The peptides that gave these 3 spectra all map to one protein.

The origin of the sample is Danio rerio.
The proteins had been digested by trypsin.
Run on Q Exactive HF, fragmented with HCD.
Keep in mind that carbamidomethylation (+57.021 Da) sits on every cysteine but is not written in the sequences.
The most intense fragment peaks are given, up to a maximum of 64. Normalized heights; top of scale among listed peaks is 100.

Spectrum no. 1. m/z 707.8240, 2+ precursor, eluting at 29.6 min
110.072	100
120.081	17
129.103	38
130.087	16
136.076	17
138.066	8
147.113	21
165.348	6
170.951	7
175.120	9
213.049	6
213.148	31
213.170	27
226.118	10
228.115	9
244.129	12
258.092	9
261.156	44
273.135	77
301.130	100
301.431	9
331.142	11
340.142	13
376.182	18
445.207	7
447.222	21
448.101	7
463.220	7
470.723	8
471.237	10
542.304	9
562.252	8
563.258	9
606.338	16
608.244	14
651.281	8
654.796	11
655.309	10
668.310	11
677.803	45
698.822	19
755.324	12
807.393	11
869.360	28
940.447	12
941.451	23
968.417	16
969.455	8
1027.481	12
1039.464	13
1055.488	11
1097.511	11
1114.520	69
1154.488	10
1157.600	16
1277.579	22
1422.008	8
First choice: HYSGYFNVADNK
Probability correct: 99%
Annotated peaks:
110.072	100	imm H
120.081	17	imm F
129.103	38	y1-H2O
130.087	16	y1-NH3
136.076	17	imm Y
138.066	8	unassigned
147.113	21	y1
165.348	6	unassigned
170.951	7	unassigned
175.120	9	unassigned
213.049	6	unassigned
213.148	31	unassigned
213.170	27	unassigned
226.118	10	unassigned
228.115	9	unassigned
244.129	12	y2-NH3
258.092	9	unassigned
261.156	44	y2
273.135	77	a2
301.130	100	b2
301.431	9	unassigned
331.142	11	unassigned
340.142	13	unassigned
376.182	18	y3
445.207	7	unassigned
447.222	21	y4
448.101	7	unassigned
463.220	7	unassigned
470.723	8	unassigned
471.237	10	unassigned
542.304	9	unassigned
562.252	8	unassigned
563.258	9	unassigned
606.338	16	unassigned
608.244	14	b5
651.281	8	unassigned
654.796	11	unassigned
655.309	10	unassigned
668.310	11	unassigned
677.803	45	unassigned
698.822	19	prec-H2O 2+
755.324	12	b6
807.393	11	y7
869.360	28	b7
940.447	12	unassigned
941.451	23	unassigned
968.417	16	b8
969.455	8	unassigned
1027.481	12	y9
1039.464	13	b9
1055.488	11	unassigned
1097.511	11	unassigned
1114.520	69	y10
1154.488	10	b10
1157.600	16	unassigned
1277.579	22	y11
1422.008	8	unassigned

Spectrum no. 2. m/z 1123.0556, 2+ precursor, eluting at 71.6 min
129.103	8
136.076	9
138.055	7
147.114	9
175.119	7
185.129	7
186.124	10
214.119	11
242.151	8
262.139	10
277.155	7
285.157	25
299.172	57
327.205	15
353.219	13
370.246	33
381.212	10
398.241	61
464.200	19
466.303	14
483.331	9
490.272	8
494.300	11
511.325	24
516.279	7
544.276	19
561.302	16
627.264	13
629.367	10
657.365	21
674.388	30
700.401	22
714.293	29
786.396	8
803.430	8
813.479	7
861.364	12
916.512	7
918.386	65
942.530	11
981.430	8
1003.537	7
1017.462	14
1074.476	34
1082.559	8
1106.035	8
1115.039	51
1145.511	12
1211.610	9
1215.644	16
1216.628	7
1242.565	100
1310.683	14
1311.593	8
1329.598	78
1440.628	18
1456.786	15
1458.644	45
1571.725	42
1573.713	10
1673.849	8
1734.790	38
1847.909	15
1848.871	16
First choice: IANVLYLESPAGVGFSYSDDK
Probability correct: 99%
Annotated peaks:
129.103	8	y1-H2O
136.076	9	imm Y
138.055	7	unassigned
147.114	9	y1
175.119	7	unassigned
185.129	7	b2
186.124	10	NV-CO internal
214.119	11	NV internal
242.151	8	unassigned
262.139	10	y2
277.155	7	LY internal
285.157	25	ANV internal
299.172	57	b3
327.205	15	NVL internal
353.219	13	unassigned
370.246	33	a4
381.212	10	b4-NH3
398.241	61	b4
464.200	19	y4
466.303	14	unassigned
483.331	9	a5
490.272	8	unassigned
494.300	11	b5-NH3
511.325	24	b5
516.279	7	unassigned
544.276	19	unassigned
561.302	16	unassigned
627.264	13	y5
629.367	10	unassigned
657.365	21	b6-NH3
674.388	30	b6
700.401	22	unassigned
714.293	29	y6
786.396	8	unassigned
803.430	8	unassigned
813.479	7	unassigned
861.364	12	y7
916.512	7	b8
918.386	65	y8
942.530	11	unassigned
981.430	8	unassigned
1003.537	7	unassigned
1017.462	14	y9
1074.476	34	y10
1082.559	8	unassigned
1106.035	8	unassigned
1115.039	51	unassigned
1145.511	12	y11
1211.610	9	unassigned
1215.644	16	unassigned
1216.628	7	unassigned
1242.565	100	y12
1310.683	14	unassigned
1311.593	8	y13-H2O
1329.598	78	y13
1440.628	18	y14-H2O
1456.786	15	unassigned
1458.644	45	y14
1571.725	42	y15
1573.713	10	unassigned
1673.849	8	unassigned
1734.790	38	y16
1847.909	15	unassigned
1848.871	16	unassigned

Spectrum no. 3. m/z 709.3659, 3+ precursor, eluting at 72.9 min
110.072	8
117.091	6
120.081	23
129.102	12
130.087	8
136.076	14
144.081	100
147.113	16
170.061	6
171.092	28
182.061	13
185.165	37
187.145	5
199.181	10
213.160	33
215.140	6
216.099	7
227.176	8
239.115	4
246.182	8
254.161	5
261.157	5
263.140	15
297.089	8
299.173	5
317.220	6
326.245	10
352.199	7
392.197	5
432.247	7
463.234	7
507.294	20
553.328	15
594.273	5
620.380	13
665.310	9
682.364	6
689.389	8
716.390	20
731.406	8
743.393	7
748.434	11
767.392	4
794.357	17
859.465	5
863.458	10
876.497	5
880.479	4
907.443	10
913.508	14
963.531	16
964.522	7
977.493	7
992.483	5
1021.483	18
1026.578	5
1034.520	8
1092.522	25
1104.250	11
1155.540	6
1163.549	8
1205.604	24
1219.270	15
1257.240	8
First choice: RPWIYFNGESQQIGGFVK
Probability correct: 99%
Annotated peaks:
110.072	8	unassigned
117.091	6	unassigned
120.081	23	imm F
129.102	12	y1-H2O
130.087	8	y1-NH3
136.076	14	imm Y
144.081	100	unassigned
147.113	16	y1
170.061	6	unassigned
171.092	28	unassigned
182.061	13	unassigned
185.165	37	unassigned
187.145	5	unassigned
199.181	10	unassigned
213.160	33	unassigned
215.140	6	unassigned
216.099	7	unassigned
227.176	8	unassigned
239.115	4	unassigned
246.182	8	y2
254.161	5	b2
261.157	5	unassigned
263.140	15	unassigned
297.089	8	unassigned
299.173	5	QIG internal
317.220	6	unassigned
326.245	10	unassigned
352.199	7	unassigned
392.197	5	unassigned
432.247	7	unassigned
463.234	7	unassigned
507.294	20	y5
553.328	15	b4
594.273	5	unassigned
620.380	13	y6
665.310	9	unassigned
682.364	6	unassigned
689.389	8	unassigned
716.390	20	b5
731.406	8	y7-NH3
743.393	7	unassigned
748.434	11	y7
767.392	4	unassigned
794.357	17	unassigned
859.465	5	y8-NH3
863.458	10	b6
876.497	5	y8
880.479	4	unassigned
907.443	10	unassigned
913.508	14	unassigned
963.531	16	y9
964.522	7	unassigned
977.493	7	b7
992.483	5	unassigned
1021.483	18	unassigned
1026.578	5	unassigned
1034.520	8	b8
1092.522	25	unassigned
1104.250	11	unassigned
1155.540	6	unassigned
1163.549	8	b9
1205.604	24	unassigned
1219.270	15	unassigned
1257.240	8	unassigned
Looks chimeric with: VILANLEAMAMNK/2 at m/z 709.38, with 213.160 -> b2 | 261.157 -> y2 | 326.245 -> b3 | 392.197 -> y3 | 463.234 -> y4 | 594.273 -> y5 | 665.310 -> y6 | 794.357 -> y7 | 907.443 -> y8 | 1021.483 -> y9 | 1092.522 -> y10 | 1205.604 -> y11

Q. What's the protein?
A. Carboxypeptidase (ctsa, Q6PHJ3).

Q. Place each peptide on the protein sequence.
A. HYSGYFNVADNK (38-49), IANVLYLESPAGVGFSYSDDK (109-129), RPWIYFNGESQQIGGFVK (416-433).

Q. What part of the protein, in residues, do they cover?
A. Residue count: 51 covered of 471 total (11%).